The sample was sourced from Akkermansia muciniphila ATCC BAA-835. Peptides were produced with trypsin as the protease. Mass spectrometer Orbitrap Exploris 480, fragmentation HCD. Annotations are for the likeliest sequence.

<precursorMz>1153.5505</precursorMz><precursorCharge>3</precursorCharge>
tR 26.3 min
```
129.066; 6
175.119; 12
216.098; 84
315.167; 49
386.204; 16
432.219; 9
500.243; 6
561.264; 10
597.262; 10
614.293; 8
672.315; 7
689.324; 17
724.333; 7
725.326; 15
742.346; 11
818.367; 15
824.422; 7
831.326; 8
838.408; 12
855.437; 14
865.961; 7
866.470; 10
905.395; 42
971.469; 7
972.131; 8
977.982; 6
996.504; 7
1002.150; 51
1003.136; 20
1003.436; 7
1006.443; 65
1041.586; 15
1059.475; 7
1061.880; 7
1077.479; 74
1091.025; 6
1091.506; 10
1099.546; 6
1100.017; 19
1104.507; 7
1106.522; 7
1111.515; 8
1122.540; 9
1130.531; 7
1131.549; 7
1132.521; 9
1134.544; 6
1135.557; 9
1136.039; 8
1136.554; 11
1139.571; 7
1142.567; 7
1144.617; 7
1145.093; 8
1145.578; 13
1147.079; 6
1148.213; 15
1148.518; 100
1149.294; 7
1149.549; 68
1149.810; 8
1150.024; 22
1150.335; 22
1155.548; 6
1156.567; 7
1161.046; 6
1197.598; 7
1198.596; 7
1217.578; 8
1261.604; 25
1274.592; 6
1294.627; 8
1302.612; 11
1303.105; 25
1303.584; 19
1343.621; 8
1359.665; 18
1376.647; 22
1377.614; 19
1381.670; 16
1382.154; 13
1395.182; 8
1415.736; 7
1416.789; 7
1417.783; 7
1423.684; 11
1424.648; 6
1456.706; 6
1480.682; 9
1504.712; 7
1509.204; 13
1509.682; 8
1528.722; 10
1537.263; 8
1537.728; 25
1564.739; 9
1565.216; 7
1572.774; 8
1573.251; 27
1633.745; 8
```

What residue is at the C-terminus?
Arginine [R].

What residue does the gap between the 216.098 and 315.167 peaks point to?
Measured gap 99.069 versus residue mass 99.068: a match to valine (V).

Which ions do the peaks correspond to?
129.066 (internal-AG) | 175.119 (y1) | 216.098 (b2) | 315.167 (b3) | 386.204 (b4) | 432.219 (y3) | 500.243 (b6) | 561.264 (y4) | 597.262 (b7-NH3) | 614.293 (b7) | 689.324 (y5) | 724.333 (b9-H2O) | 725.326 (b9-NH3) | 742.346 (b9) | 818.367 (y6) | 838.408 (b10-NH3) | 855.437 (b10) | 905.395 (y7) | 977.982 (b20++) | 1006.443 (y8) | 1059.475 (y9-H2O) | 1077.479 (y9) | 1091.025 (b22-NH3++) | 1122.540 (b13-NH3) | 1139.571 (b13) | 1148.518 (y10) | 1261.604 (y11) | 1302.612 (y23++) | 1303.105 (y23++ isotope) | 1376.647 (y12) | 1504.712 (y13) | 1528.722 (y29-NH3++) | 1633.745 (y14)

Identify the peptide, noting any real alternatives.
TNVAGGNGAIGNLNKSDLEEQDIAATSEQEQER, near certain, 99%

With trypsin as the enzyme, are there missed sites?
After K15; 1 in total.

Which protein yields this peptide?
Restriction modification system DNA specificity domain (Amuc_1914, B2UNL1), residues 141 to 173.

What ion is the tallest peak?
That's y10 at m/z 1148.518, in other words the last 10 residues (AATSEQEQER), charge 1+.

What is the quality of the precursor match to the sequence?
The theoretical m/z is 1153.5471, which gives an error of +3.0 ppm.